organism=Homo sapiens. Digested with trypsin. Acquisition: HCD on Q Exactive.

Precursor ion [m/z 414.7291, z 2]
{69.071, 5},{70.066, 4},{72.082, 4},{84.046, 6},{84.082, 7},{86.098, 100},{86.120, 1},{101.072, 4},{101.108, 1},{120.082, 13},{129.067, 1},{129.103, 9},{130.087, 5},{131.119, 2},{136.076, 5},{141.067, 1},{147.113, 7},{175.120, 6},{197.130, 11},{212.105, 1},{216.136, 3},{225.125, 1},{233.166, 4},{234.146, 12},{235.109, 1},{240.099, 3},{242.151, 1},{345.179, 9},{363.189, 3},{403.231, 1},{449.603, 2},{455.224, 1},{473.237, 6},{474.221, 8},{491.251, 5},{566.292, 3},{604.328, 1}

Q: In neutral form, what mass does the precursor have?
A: Result 827.444 Da; calc: (m/z − 1.00728) × 2.

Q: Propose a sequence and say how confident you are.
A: [Gln->pyro-Glu]-QLIQESK
Reliability: 99%

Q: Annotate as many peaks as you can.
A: 86.098 [immonium L/I], 234.146 [y2], 197.130 [a2], 129.103 [y1-H2O], 345.179 [y3-H2O], 474.221 [y4-NH3], 147.113 [y1], 84.082 [immonium K-NH3], 473.237 [y4-H2O], 84.046 [a1], 491.251 [y4], 130.087 [y1-NH3], 101.072 [immonium Q], 363.189 [y3], 216.136 [y2-H2O], 604.328 [y5], 101.108 [immonium K], 242.151 [int(IQ)], 225.125 [b2]